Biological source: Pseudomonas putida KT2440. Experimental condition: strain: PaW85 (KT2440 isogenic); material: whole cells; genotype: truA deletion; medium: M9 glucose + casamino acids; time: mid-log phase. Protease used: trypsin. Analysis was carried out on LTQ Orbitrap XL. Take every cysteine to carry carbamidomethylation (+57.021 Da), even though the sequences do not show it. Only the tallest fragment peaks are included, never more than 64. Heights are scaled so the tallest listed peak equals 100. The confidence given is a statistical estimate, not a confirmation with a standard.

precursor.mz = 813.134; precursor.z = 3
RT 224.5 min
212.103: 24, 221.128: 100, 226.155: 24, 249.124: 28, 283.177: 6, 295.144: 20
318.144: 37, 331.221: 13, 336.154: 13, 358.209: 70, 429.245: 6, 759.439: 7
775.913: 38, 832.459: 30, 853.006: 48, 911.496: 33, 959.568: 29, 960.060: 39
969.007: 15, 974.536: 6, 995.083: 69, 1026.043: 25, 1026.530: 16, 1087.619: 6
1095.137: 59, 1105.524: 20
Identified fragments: y3 +PNK at 358.209 | y4 +A at 429.245 | y15^2 at 853.006 | y17^2 +NV at 959.568 | y18^2 +A at 995.083 | y20^2 +SI at 1095.137 | b2 +TF at 249.124 | b3 +S at 336.154 | b9 at 974.536 | b3-H2O at 318.144 | a2 at 221.128 | internal-PN at 212.103
Assignment: TFSIANVIQQVQRPTLVLAPNK (fairly confident)
Elemental formula: C110H185N31O31
Calculated mass: 2436.3853 Da
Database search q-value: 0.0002
From protein: UvrABC system protein B (uvrB, Q88LF9)
Species: Pseudomonas putida